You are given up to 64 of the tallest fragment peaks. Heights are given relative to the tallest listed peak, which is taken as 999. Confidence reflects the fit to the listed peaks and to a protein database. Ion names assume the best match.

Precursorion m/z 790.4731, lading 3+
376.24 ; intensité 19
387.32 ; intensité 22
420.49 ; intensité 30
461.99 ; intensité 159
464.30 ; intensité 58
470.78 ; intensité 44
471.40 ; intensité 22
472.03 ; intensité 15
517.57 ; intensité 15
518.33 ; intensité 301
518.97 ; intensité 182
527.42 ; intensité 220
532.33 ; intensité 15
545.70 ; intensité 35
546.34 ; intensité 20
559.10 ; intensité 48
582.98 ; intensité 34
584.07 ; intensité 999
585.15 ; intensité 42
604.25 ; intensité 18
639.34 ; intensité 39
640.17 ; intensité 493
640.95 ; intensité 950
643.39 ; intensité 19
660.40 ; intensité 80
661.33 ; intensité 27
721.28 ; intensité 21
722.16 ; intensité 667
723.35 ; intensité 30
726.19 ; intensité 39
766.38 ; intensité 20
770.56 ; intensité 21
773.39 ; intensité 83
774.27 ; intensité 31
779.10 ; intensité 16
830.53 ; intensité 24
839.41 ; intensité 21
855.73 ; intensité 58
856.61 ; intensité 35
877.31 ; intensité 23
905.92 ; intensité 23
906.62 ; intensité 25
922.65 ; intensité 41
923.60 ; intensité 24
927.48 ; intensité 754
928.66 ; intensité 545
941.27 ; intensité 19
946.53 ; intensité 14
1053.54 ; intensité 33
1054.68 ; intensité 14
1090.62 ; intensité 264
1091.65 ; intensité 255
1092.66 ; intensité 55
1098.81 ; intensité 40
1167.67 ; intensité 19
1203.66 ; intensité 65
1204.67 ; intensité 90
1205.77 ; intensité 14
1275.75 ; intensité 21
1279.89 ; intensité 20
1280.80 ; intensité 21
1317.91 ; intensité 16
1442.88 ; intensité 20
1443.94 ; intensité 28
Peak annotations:
  461.99 b_7-H2O++
  464.30 y_9++
  527.42 b_8++
  545.70 y_10++
  559.10 y_5+
  584.07 b_9++
  640.17 b_10++
  660.40 y_6+
  661.33 y_6+ isotope
  722.16 b_11++
  770.56 b_12++
  773.39 y_7+
  774.27 y_7+ isotope
  830.53 y_8+
  839.41 b_6+
  855.73 b_14++
  905.92 b_15++
  922.65 b_7-H2O+
  923.60 b_7-H2O+ isotope
  927.48 y_9+
  928.66 y_9+ isotope
  1053.54 b_8+
  1054.68 b_8+ isotope
  1090.62 y_10+
  1203.66 y_11+
  1442.88 b_11+
Match: [+229.1629]-VSPNVITILLYPGITGDLVR
Certainty: very strong, 99%
Chemical formula: C107[13C]4H186N25[15N]O30
Mass error: +1.8 ppm
Matched intensity: 65%
Cleavages seen: 9 of 19
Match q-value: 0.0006
Protein match: asparaginase (PAPYR_932, A0ABQ8UUV0)
Residues: 240-259
Protein's organism: Paratrimastix pyriformis
Measured neutral mass: 2368.397 Da
Residues the ladder does not order: V1-I6, T7-I8, G16-R20

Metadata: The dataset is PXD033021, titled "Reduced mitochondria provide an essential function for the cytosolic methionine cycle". Species: Paratrimastix pyriformis. Sample conditions: material: cells; tmt channels: differential centrifugation subcellular fractions (LOPIT). The proteins had been digested by trypsin. Data were collected with CID fragmentation on Orbitrap Fusion. Fragment m/z values are accurate only to about 0.5.